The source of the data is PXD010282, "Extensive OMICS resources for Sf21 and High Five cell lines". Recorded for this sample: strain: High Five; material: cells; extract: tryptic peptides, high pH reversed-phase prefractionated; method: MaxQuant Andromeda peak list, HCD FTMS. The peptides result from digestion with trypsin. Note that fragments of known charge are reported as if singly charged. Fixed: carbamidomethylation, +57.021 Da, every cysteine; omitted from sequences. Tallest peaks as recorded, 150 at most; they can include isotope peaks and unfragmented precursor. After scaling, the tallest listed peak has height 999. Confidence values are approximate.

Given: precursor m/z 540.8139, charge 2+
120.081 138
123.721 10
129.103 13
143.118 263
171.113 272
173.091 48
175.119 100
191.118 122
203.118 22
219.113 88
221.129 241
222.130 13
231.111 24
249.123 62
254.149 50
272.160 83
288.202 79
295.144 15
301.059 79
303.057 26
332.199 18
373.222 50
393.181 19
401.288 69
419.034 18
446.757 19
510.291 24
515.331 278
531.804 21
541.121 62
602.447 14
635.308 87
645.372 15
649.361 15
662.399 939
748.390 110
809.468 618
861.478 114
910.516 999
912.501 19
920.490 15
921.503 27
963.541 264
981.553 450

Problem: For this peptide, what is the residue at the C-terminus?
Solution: R = arginine.

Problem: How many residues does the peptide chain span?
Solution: The peptide has 9 residues.

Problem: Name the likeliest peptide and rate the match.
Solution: VATFFNIIR - firm

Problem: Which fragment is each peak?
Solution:
mz,ion
120.081,imm F
143.118,a2
171.113,b2
173.091,internal AT
175.119,y1
221.129,internal TF-CO
222.130,internal TF-CO+i
231.111,internal TF-H2O
249.123,internal TF
254.149,b3-H2O
272.160,b3
288.202,y2
295.144,internal FF
401.288,y3
446.757,y7-H2O^2
515.331,y4
531.804,prec-H2O^2
645.372,y5-NH3
662.399,y5
809.468,y6
910.516,y7
963.541,y8-H2O
981.553,y8

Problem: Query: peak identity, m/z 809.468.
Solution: Peak m/z 809.468 -> y6: the last 6 residues (FFNIIR), charge 1+.